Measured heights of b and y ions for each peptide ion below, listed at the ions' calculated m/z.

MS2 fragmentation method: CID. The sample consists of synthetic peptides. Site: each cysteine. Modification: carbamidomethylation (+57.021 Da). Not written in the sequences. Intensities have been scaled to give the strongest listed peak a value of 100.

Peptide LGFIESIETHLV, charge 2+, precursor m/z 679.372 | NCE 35
231.170 : 7 = y2,
318.181 : 38 = b3,
356.205 : 2 = y6++,
368.229 : 20 = y3,
431.265 : 26 = b4,
469.277 : 37 = y4,
520.785 : 7 = y9++,
560.308 : 33 = b5,
564.290 : 71 = b10++,
594.319 : 28 = y10++,
598.320 : 70 = y5,
620.832 : 47 = b11++,
647.340 : 18 = b6,
711.404 : 30 = y6,
760.424 : 22 = b7,
798.436 : 95 = y7,
889.467 : 11 = b8,
927.478 : 100 = y8,
990.514 : 7 = b9,
1040.562 : 26 = y9,
1127.573 : 27 = b10,
1187.631 : 3 = y10,
1240.657 : 2 = b11,
1244.652 : 4 = y11

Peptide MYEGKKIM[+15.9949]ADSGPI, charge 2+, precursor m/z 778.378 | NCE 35
229.155 : 9 = y2,
286.176 : 7 = y3,
295.111 : 15 = b2,
373.208 : 7 = y4,
424.154 : 15 = b3,
481.175 : 17 = b4,
488.235 : 32 = y5,
499.246 : 6 = b8++,
534.764 : 7 = b9++,
559.272 : 8 = y6,
566.805 : 39 = y11++,
592.278 : 62 = b10++,
631.326 : 45 = y12++,
635.794 : 11 = b11++,
664.305 : 23 = b12++,
706.308 : 16 = y7,
712.831 : 38 = b13++,
737.365 : 27 = b6,
819.392 : 9 = y8,
850.449 : 57 = b7,
947.487 : 36 = y9,
997.485 : 17 = b8,
1068.522 : 22 = b9,
1132.603 : 50 = y11,
1183.549 : 100 = b10,
1261.646 : 8 = y12,
1270.581 : 7 = b11,
1327.602 : 25 = b12

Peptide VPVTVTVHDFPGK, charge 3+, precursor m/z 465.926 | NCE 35
197.128 : 10 = b2,
301.187 : 3 = y3,
350.674 : 7 = y6++,
400.208 : 7 = y7++,
448.255 : 10 = y4,
450.732 : 10 = y8++,
500.267 : 10 = y9++,
550.790 : 30 = y10++,
563.282 : 7 = y5,
600.325 : 100 = y11++,
625.332 : 3 = b12++,
648.851 : 97 = y12++

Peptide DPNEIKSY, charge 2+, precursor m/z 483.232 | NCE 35
182.081 : 38 = y1,
213.087 : 17 = b2,
269.113 : 54 = y2,
320.171 : 1 = y5++,
327.130 : 7 = b3,
377.193 : 33 = y6++,
392.695 : 42 = b7++,
397.208 : 62 = y3,
425.719 : 93 = y7++,
456.173 : 84 = b4,
510.292 : 100 = y4,
569.257 : 61 = b5,
639.335 : 31 = y5,
697.352 : 23 = b6,
753.378 : 40 = y6,
784.384 : 37 = b7

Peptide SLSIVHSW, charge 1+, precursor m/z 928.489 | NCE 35
288.155 : 1 = b3,
292.129 : 3 = y2,
401.239 : 2 = b4,
429.188 : 57 = y3,
500.308 : 6 = b5,
528.257 : 16 = y4,
637.367 : 72 = b6,
641.341 : 7 = y5,
724.399 : 100 = b7,
728.373 : 17 = y6

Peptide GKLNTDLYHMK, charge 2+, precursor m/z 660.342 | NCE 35
278.153 : 19 = y2,
299.208 : 23 = b3,
413.251 : 12 = b4,
415.212 : 27 = y3,
511.242 : 8 = y8++,
514.298 : 15 = b5,
521.769 : 42 = b9++,
567.784 : 46 = y9++,
578.276 : 46 = y4,
587.290 : 38 = b10++,
629.325 : 100 = b6,
631.832 : 65 = y10++,
691.360 : 54 = y5,
742.409 : 12 = b7,
806.387 : 35 = y6,
905.473 : 19 = b8,
907.434 : 46 = y7,
1021.477 : 81 = y8,
1042.532 : 42 = b9,
1134.561 : 69 = y9,
1173.572 : 38 = b10

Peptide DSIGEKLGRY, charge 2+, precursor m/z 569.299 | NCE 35
203.066 : 2 = b2,
315.658 : 2 = b6++,
316.150 : 2 = b3,
318.695 : 3 = y5++,
338.182 : 3 = y2,
373.172 : 4 = b4,
383.216 : 1 = y6++,
395.204 : 37 = y3,
411.727 : 36 = y7++,
468.269 : 43 = y8++,
478.762 : 37 = b9++,
502.214 : 7 = b5,
508.288 : 47 = y4,
511.785 : 100 = y9++,
630.309 : 2 = b6,
636.383 : 41 = y5,
743.393 : 12 = b7,
765.425 : 15 = y6,
800.415 : 2 = b8,
822.447 : 68 = y7,
935.531 : 4 = y8

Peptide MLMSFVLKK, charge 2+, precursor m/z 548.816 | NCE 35
244.184 : 1 = y4++,
245.132 : 20 = b2,
275.208 : 2 = y2,
317.718 : 1 = y5++,
361.234 : 2 = y6++,
376.172 : 17 = b3,
388.292 : 5 = y3,
426.754 : 22 = y7++,
463.204 : 6 = b4,
475.764 : 2 = b8++,
483.296 : 21 = y8++,
487.360 : 7 = y4,
610.273 : 3 = b5,
634.429 : 11 = y5,
709.341 : 7 = b6,
721.461 : 42 = y6,
822.425 : 6 = b7,
852.501 : 100 = y7,
950.520 : 5 = b8,
965.585 : 12 = y8

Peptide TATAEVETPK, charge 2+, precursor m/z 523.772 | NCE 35
173.092 : 18 = b2,
244.166 : 10 = y2,
274.140 : 8 = b3,
345.177 : 42 = b4,
437.729 : 51 = y8++,
473.248 : 2 = y9++,
474.256 : 26 = y4,
573.288 : 30 = b6,
702.330 : 54 = b7,
773.404 : 31 = y7,
803.378 : 11 = b8,
874.452 : 100 = y8